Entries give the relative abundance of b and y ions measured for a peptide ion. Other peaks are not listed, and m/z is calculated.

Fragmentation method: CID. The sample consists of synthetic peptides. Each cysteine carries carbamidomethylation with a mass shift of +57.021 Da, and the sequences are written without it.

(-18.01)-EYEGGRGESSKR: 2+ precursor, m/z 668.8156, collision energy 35
1162.512 | 100 b11
1034.417 | 10 b10
947.385 | 6 b9
860.353 | 40 b8
731.311 | 4 b7
674.289 | 5 b6
663.342 | 16 y6
613.300 | 2 y11++
606.321 | 4 y5
581.760 | 2 b11++
531.768 | 2 y10++
518.188 | 3 b5
477.278 | 40 y4
467.247 | 71 y9++
461.167 | 4 b4
438.736 | 1 y8++
430.680 | 2 b8++
410.225 | 1 y7++
404.145 | 2 b3
390.246 | 3 y3
366.159 | 1 b7++
303.214 | 4 y2
275.103 | 4 b2

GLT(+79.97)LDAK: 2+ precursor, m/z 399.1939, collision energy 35
651.275 | 3 b6
627.275 | 100 y5
580.238 | 59 b5
465.211 | 5 b4
446.261 | 25 y4
370.683 | 27 y6++
352.127 | 19 b3
333.177 | 19 y3
314.141 | 11 y5++
218.150 | 74 y2
171.113 | 34 b2
147.113 | 8 y1

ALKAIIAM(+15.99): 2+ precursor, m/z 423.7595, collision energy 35
775.475 | 1 y7
681.466 | 58 b7
662.391 | 80 y6
610.429 | 91 b6
534.296 | 26 y5
497.345 | 100 b5
463.258 | 12 y4
388.241 | 5 y7++
384.261 | 13 b4
350.174 | 90 y3
341.237 | 2 b7++
331.699 | 2 y6++
313.223 | 10 b3
237.090 | 76 y2
185.128 | 19 b2
166.053 | 43 y1

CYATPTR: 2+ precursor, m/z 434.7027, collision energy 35
708.367 | 3 y6
545.304 | 100 y5
496.186 | 12 b4
474.267 | 35 y4
395.138 | 27 b3
373.219 | 41 y3
324.101 | 35 b2
175.119 | 1 y1

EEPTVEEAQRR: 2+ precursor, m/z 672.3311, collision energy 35
1169.543 | 6 b10
1085.570 | 1 y9
988.517 | 1 y8
814.346 | 7 b7
788.401 | 2 y6
685.304 | 1 b6
659.358 | 5 y5
607.810 | 34 y10++
556.261 | 2 b5
543.289 | 100 y9++
530.316 | 9 y4
494.762 | 2 y8++
444.238 | 2 y7++
394.704 | 1 y6++
331.220 | 1 y2
330.183 | 3 y5++
259.092 | 2 b2

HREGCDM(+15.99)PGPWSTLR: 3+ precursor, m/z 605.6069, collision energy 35
1060.524 | 12 y9
1056.399 | 7 b9
913.489 | 81 y8
902.324 | 37 b7
839.377 | 14 y14++
820.851 | 8 b14++
816.436 | 27 y7
764.309 | 3 b13++
761.327 | 15 y13++
759.415 | 88 y6
755.289 | 31 b6
713.785 | 3 b12++
696.805 | 3 y12++
670.269 | 10 b11++
662.362 | 12 y5
640.262 | 3 b5
588.279 | 19 y10++
577.229 | 14 b10++
530.766 | 17 y9++
528.703 | 59 b9++
500.192 | 12 b8++
480.231 | 3 b4
476.283 | 29 y4
457.248 | 61 y8++
451.666 | 100 b7++
423.210 | 3 b3
408.722 | 3 y7++
389.251 | 7 y3
380.211 | 36 y6++
378.148 | 66 b6++
331.685 | 3 y5++
320.635 | 3 b5++
294.167 | 10 b2
288.203 | 3 y2
175.119 | 2 y1

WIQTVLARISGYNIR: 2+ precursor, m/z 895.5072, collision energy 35
1615.896 | 28 b14
1502.811 | 20 b13
1388.769 | 12 b12
1362.785 | 12 y12
1261.738 | 16 y11
1225.705 | 8 b11
1168.684 | 16 b10
1162.669 | 20 y10
1081.652 | 24 b9
1049.585 | 8 y9
978.548 | 12 y8
968.568 | 32 b8
822.447 | 100 y7
812.466 | 36 b7
808.451 | 20 b14++
802.468 | 28 y14++
751.909 | 20 b13++
745.926 | 48 y13++
741.429 | 16 b6
709.363 | 52 y6
694.888 | 32 b12++
681.896 | 20 y12++
631.372 | 16 y11++
628.345 | 8 b5
622.331 | 24 y5
613.356 | 8 b11++
581.838 | 8 y10++
565.309 | 20 y4
541.329 | 4 b9++
529.277 | 4 b4
525.296 | 8 y9++
489.778 | 8 y8++
484.787 | 4 b8++
428.229 | 12 b3
411.727 | 4 y7++
402.246 | 8 y3

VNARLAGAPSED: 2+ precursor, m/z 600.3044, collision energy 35
986.490 | 3 y10
937.521 | 4 b10
915.453 | 1 y9
850.489 | 2 b9
759.352 | 3 y8
753.437 | 100 b8
682.399 | 7 b7
646.268 | 3 y7
625.378 | 18 b6
575.231 | 11 y6
554.341 | 6 b5
550.770 | 3 y11++
533.786 | 32 b11++
518.209 | 7 y5
469.264 | 3 b10++
447.172 | 84 y4
441.257 | 3 b4
425.748 | 2 b9++
350.119 | 1 y3
263.087 | 2 y2